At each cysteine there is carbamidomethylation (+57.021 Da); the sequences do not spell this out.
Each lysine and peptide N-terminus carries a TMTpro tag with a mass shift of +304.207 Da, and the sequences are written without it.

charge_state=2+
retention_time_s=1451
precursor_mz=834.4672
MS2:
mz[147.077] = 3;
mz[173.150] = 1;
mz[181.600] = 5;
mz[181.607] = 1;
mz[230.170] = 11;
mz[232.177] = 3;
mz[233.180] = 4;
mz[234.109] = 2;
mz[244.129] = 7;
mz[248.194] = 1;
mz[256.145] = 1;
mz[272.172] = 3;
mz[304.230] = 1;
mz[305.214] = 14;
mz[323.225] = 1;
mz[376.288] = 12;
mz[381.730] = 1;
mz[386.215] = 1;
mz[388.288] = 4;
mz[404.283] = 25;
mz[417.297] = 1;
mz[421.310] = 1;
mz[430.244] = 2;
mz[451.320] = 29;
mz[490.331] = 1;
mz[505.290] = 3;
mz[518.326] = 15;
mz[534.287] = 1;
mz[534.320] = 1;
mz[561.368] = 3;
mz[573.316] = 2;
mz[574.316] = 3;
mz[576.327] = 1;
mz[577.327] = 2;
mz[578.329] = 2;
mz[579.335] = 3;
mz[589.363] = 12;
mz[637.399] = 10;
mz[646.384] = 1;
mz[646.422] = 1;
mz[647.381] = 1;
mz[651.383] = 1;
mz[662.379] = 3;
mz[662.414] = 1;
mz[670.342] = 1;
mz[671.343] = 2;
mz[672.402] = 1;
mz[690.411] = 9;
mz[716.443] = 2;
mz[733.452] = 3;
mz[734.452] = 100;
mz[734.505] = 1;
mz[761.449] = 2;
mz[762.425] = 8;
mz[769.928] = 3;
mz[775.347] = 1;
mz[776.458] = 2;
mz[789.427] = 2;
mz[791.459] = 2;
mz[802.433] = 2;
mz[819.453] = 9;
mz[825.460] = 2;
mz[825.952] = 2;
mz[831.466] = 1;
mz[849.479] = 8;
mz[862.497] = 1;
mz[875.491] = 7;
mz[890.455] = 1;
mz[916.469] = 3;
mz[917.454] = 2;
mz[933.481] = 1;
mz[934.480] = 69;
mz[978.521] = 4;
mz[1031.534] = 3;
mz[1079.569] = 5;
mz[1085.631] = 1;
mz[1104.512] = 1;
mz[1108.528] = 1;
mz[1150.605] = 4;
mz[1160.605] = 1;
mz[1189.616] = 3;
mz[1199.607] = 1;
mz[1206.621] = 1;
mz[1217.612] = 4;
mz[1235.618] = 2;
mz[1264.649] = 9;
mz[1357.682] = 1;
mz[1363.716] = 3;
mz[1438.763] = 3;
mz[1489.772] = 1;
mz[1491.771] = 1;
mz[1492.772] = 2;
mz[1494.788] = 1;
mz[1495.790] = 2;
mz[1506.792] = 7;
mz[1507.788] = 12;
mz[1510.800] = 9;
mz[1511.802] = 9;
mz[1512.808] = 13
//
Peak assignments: 451.32: y1+; 637.40: y2+; 734.45: y3+; 849.48: y4+; 978.52: y5+; 1079.57: y6+; 1150.61: y7+; 1264.65: y8+; 404.28: b1+; 518.33: b2+; 589.36: b3+; 690.41: b4+; 819.45: b5+; 934.48: b6+; 1031.53: b7+; 1217.61: b8+; 716.44: y3-H2O+; 831.47: y4-H2O+; 672.40: b4-H2O+; 802.43: b5-NH3+; 916.47: b6-H2O+; 917.45: b6-NH3+; 1199.61: b8-H2O+; 376.29: a1+; 490.33: a2+; 561.37: a3+; 662.41: a4+; 791.46: a5+; 1189.62: a8+; 825.46: p-H2O++; 825.95: p-NH3++; 305.21: tag ion
Candidate: VNATEDPWK [very strong]
Formula: C63[13C]14H120N14[15N]4O22
Theoretical neutral mass: 1666.9176 Da
Precursor mass error: +1.4 ppm
Cleavages seen: 8 of 8
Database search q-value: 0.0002
Protein's organism: Mus musculus
Observed mass: 1666.920 Da
Cleavage: one end was not made by the enzyme

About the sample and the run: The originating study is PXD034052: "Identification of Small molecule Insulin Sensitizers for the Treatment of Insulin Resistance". The sample comes from Mus musculus. Sample conditions: multiplex: pooled TMTpro-16plex channels of mixed experimental conditions. The enzyme used for digestion was trypsin. Spectra were recorded on Orbitrap Eclipse using HCD fragmentation.